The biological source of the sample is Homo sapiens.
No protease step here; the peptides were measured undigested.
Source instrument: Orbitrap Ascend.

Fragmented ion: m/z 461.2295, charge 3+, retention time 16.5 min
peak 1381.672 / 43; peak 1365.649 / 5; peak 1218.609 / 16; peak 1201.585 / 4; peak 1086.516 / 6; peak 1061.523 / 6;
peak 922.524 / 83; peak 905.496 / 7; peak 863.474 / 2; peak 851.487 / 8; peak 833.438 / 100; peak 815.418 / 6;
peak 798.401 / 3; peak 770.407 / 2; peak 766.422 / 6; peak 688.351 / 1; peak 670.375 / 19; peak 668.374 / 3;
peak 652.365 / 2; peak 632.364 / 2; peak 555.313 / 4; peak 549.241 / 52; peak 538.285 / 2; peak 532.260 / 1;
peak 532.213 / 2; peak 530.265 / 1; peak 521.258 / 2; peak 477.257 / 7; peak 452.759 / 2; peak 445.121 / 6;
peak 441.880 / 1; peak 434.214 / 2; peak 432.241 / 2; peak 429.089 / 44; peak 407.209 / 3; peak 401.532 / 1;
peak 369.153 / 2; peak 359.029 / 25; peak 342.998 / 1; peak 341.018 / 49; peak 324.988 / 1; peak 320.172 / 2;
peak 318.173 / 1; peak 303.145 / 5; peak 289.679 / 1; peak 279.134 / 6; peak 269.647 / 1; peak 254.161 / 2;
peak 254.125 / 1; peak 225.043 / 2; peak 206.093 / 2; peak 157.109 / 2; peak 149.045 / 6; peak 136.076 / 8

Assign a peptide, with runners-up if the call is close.
1. YRNDQRNRPY (confident, 99%)

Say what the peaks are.
- 136.076: Imm-Y
- 279.134: y2
- 303.145: b2-NH3
- 320.172: b2
- 434.214: b3
- 532.213: b4-NH3
- 549.241: b4
- 555.313: QRNR internal
- 688.351: y5-NH3
- 833.438: y6
- 1086.516: b8-NH3
- 1201.585: y9-NH3
- 1218.609: y9
- 1381.672: prec

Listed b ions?
b2, b3 and b4.

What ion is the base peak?
m/z 833.438 = y6; the last 6 residues (QRNRPY), charge 1+.

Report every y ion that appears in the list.
y2, y6 and y9.

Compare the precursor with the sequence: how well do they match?
Theory gives m/z 461.2288; the error is then +1.4 ppm.